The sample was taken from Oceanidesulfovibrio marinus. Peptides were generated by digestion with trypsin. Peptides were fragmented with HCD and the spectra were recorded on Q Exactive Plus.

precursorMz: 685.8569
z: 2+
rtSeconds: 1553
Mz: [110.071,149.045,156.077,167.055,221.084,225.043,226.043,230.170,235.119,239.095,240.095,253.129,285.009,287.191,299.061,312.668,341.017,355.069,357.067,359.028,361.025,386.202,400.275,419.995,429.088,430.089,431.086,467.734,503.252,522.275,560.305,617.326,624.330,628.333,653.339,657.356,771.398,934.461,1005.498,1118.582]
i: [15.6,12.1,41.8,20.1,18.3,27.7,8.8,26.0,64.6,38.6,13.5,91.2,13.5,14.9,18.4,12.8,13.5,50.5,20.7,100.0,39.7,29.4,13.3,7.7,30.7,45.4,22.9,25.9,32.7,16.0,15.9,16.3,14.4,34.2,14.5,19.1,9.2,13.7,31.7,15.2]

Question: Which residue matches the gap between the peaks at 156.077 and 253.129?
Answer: A gap of 97.052 fits proline (P), residue mass 97.053.

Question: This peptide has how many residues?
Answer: Residue count: 10.

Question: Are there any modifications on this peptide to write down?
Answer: Yes, namely a TMT 6/10/11-plex tag on the N-terminus.

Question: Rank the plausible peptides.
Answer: (+229.16)-GAEHFYAIPH (99%)

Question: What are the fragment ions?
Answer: 110.07 = H immonium | 156.08 = y1 | 230.17 = cleaved tag | 235.12 = y2-H2O | 253.13 = y2 | 287.19 = b1 | 386.20 = b5++ | 467.73 = b6++ | 503.25 = b7++ | 624.33 = b4 | 771.40 = b5 | 934.46 = b6 | 1005.50 = b7 | 1118.58 = b8

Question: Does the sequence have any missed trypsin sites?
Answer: Zero missed sites.

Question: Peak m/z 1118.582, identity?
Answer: The annotation at m/z 1118.582 is b8, which stands for the first 8 residues (GAEHFYAI), charge 1+.